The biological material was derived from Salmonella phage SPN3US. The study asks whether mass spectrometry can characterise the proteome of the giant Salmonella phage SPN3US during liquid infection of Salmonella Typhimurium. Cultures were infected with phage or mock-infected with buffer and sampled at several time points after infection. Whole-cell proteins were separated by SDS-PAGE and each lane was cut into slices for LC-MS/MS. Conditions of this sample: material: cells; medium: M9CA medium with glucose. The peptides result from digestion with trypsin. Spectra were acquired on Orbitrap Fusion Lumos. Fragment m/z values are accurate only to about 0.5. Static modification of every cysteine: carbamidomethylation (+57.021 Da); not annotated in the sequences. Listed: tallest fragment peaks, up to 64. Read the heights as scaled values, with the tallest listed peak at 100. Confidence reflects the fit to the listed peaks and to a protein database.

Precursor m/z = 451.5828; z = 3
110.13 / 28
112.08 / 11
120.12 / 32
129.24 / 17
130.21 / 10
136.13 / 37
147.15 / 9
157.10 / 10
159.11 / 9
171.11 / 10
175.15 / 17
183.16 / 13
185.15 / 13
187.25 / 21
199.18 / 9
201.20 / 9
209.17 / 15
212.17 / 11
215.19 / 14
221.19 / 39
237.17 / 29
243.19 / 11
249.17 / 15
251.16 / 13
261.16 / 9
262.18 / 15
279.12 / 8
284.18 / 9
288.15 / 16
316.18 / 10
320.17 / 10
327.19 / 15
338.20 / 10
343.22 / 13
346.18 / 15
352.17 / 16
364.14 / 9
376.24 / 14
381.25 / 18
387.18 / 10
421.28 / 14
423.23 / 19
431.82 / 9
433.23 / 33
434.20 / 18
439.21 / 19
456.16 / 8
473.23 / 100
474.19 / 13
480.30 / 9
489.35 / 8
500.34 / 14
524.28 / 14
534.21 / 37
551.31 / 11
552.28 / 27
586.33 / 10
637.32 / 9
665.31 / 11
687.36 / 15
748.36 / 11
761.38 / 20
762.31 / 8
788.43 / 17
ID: TFLETPLAHPAR
Conf.: fairly confident
Molecular formula: C62H97N17O17
Calculated mass: 1351.7248 Da
Error: +1.3 ppm
Intensity explained: 36%
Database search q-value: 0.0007
Observed mass: 1351.727 Da
Fragment matches:
110.13 / 28 imm H
112.08 / 11 none
120.12 / 32 imm F
129.24 / 17 none
130.21 / 10 none
136.13 / 37 none
147.15 / 9 none
157.10 / 10 y1-H2O
159.11 / 9 none
171.11 / 10 none
175.15 / 17 y1
183.16 / 13 none
185.15 / 13 none
187.25 / 21 none
199.18 / 9 none
201.20 / 9 none
209.17 / 15 none
212.17 / 11 none
215.19 / 14 none
221.19 / 39 a2
237.17 / 29 none
243.19 / 11 none
249.17 / 15 b2
251.16 / 13 none
261.16 / 9 none
262.18 / 15 none
279.12 / 8 none
284.18 / 9 none
288.15 / 16 none
316.18 / 10 none
320.17 / 10 none
327.19 / 15 none
338.20 / 10 none
343.22 / 13 y3
346.18 / 15 none
352.17 / 16 none
364.14 / 9 none
376.24 / 14 none
381.25 / 18 y7++
387.18 / 10 none
421.28 / 14 none
423.23 / 19 none
431.82 / 9 y8++
433.23 / 33 none
434.20 / 18 none
439.21 / 19 none
456.16 / 8 none
473.23 / 100 b4-H2O
474.19 / 13 b4-H2O M+1
480.30 / 9 y4
489.35 / 8 none
500.34 / 14 none
524.28 / 14 none
534.21 / 37 y5-NH3
551.31 / 11 y5
552.28 / 27 none
586.33 / 10 none
637.32 / 9 none
665.31 / 11 none
687.36 / 15 none
748.36 / 11 none
761.38 / 20 y7
762.31 / 8 y7 M+1
788.43 / 17 none